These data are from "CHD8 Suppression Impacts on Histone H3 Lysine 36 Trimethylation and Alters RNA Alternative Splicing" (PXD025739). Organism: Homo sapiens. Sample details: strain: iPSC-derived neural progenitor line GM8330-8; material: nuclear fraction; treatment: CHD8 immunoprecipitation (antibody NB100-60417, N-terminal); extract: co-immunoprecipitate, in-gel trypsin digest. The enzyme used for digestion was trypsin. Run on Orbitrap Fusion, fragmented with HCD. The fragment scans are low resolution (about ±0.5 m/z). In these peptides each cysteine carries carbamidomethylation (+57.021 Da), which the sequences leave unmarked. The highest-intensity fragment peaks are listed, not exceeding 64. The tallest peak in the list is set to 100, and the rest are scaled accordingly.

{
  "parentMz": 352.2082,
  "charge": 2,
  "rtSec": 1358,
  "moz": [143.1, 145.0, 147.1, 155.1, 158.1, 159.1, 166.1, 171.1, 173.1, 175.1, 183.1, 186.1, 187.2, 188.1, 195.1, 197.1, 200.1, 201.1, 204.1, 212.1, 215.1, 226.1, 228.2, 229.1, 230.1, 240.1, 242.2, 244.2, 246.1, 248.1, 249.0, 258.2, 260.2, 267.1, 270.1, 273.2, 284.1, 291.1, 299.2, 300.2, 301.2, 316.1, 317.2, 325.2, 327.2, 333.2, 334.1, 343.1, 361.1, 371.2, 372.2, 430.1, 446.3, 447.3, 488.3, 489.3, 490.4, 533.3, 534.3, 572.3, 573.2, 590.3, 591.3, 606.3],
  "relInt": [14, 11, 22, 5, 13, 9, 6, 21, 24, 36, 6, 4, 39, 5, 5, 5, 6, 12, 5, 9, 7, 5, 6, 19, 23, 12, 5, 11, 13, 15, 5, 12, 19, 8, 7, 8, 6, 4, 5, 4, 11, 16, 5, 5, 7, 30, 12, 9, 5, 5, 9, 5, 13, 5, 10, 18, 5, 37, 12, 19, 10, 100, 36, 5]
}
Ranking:
* LGSLSAR (prob. 99%)
Formula: C29H54N10O10 | Monoisotopic mass: 702.4024 Da | Error: -0.8 ppm | Intensity explained: 51% | Backbone bonds with an ion: 6 of 6 | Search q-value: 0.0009 | Precursor neutral mass: 702.402 Da
Fragment ions:
590.3,y6+
533.3,y5+
175.1,y1+
591.3,y6+ M+1
333.2,y3+
230.1,a3+
171.1,b2+
572.3,y6-H2O+
316.1,y3-NH3+
143.1,a2+
446.3,y4+
246.1,y2+
158.1,y1-NH3+
258.2,b3+
240.1,b3-H2O+
534.3,y5+ M+1
343.1,parent-H2O++
228.2,y2-H2O+
371.2,b4+
447.3,y4+ M+1